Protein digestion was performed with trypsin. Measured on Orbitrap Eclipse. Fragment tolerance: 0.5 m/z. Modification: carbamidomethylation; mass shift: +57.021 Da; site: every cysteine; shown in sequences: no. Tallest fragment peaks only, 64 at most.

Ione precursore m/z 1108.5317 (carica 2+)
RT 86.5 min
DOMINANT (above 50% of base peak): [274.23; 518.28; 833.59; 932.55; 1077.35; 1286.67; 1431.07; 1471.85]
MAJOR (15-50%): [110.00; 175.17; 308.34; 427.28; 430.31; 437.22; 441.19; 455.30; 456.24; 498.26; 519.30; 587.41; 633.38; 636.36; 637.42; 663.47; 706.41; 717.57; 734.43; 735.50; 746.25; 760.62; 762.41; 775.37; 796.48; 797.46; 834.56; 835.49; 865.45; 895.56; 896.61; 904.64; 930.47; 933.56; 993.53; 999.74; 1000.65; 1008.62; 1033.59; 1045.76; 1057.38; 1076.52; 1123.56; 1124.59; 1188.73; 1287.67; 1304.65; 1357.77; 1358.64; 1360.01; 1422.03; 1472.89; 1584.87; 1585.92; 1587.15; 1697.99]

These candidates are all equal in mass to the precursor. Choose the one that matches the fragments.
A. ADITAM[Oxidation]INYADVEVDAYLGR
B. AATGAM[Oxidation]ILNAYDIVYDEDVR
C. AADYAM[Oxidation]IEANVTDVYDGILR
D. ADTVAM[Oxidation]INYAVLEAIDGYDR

Best fit: B

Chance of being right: 0.99
Fragment annotation: 175.17 (y1+) | 274.23 (y2+) | 518.28 (y4+) | 633.38 (y5+) | 796.48 (y6+) | 797.46 (y6+ isotope) | 895.56 (y7+) | 896.61 (y7+ isotope) | 930.47 (b10+) | 1008.62 (y8+) | 1123.56 (y9+) | 1124.59 (y9+ isotope) | 1286.67 (y10+) | 1287.67 (y10+ isotope) | 1304.65 (b13-NH3+) | 1357.77 (y11+) | 1358.64 (y11+ isotope) | 1471.85 (y12+) | 1472.89 (y12+ isotope) | 1584.87 (y13+) | 1697.99 (y14+)